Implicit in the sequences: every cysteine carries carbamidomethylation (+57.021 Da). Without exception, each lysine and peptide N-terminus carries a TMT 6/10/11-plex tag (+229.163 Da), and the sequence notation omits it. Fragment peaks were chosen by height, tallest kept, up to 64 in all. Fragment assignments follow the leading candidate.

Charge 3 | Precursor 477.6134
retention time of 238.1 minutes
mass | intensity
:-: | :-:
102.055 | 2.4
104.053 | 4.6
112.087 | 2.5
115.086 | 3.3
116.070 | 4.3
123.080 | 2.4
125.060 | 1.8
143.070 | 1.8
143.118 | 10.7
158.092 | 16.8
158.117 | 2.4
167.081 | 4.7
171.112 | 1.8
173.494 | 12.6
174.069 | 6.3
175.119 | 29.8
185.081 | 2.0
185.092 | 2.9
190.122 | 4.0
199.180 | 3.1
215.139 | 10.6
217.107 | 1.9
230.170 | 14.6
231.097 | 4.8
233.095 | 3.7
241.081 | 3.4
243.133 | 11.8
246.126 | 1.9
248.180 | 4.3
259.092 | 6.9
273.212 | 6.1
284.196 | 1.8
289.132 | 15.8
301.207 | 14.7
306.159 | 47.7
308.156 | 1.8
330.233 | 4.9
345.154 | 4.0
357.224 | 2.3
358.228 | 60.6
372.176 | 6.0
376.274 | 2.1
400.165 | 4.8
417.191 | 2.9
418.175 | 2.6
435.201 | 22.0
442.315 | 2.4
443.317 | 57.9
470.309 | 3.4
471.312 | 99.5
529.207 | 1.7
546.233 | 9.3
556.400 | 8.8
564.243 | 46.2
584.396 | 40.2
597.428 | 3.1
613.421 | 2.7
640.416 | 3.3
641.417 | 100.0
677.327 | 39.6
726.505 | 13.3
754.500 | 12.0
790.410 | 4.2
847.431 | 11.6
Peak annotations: 102.055 (immonium E), 104.053 (immonium M), 112.087 (immonium R-NH3), 143.118 (GL-CO internal), 158.092 (y1-NH3), 171.112 (GL internal), 175.119 (y1), 215.139 (LE-CO internal), 230.170 (intact tag), 231.097 (EE-CO internal), 241.081 (EE-H2O internal), 243.133 (LE internal), 259.092 (EE internal), 273.212 (a1), 284.196 (GLL internal), 289.132 (y2-NH3), 301.207 (b1), 306.159 (y2), 330.233 (a2), 358.228 (b2), 372.176 (LEE internal), 417.191 (y3-H2O), 418.175 (y3-NH3), 435.201 (y3), 443.317 (a3), 471.312 (b3), 546.233 (y4-H2O), 556.400 (a4), 564.243 (y4), 584.396 (b4), 613.421 (a5), 641.417 (b5), 677.327 (y5), 726.505 (a6), 754.500 (b6), 790.410 (y6), 847.431 (y7)
Proposed peptides:
- AGLLGLLEEMR [high]
Monoisotopic mass: 1429.8166 Da
Explained intensity: 89%
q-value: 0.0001
Measured neutral mass: 1429.818 Da
Stretches of unproven order: none

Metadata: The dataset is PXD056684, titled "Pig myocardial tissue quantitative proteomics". Species of origin: Sus scrofa domesticus. Experimental condition: strain: Large White; material: myocardial tissue. Proteolytic enzyme: trypsin. Acquisition: HCD on Orbitrap Fusion.